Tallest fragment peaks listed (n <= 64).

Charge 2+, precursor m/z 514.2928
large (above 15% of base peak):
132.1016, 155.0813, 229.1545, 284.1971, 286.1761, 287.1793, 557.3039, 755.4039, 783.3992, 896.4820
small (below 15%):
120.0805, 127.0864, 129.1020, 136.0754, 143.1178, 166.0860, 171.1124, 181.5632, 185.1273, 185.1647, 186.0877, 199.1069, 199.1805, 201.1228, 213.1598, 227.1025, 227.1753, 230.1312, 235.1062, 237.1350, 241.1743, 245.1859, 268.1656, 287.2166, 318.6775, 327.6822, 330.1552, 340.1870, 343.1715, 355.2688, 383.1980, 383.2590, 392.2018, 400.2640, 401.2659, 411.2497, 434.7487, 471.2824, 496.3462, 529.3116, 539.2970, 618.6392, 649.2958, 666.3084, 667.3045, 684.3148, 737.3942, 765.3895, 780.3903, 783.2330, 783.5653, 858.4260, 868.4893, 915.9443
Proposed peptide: EGRITPELL, probability 0.95
PTMs: none
Molecular formula: C45H78N12O15
Share of listed intensity explained: 33%
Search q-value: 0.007
From protein: Hexokinase-1 (HK1, P19367)
Order not fixed by the main ion series: E1-R3, I4-T5
Peak assignments: b7 (783.40); b8 (896.48); a7 (755.40); y1 (132.10); b5 (557.30); y2 (245.19); b7-H2O (765.39); a8 (868.49); b5-H2O (539.30); y2-H2O (227.18); b6^2 (327.68); internal PEL (340.19); b6-H2O^2 (318.68); a5 (529.31); b7^2 (392.20); b3 (343.17); b7-H2O^2 (383.20); y4 (471.28)

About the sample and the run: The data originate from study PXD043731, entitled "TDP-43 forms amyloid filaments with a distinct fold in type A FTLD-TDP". organism=Homo sapiens. The sample was digested using chymotrypsin. Instrument: Orbitrap Eclipse (fragmentation by HCD).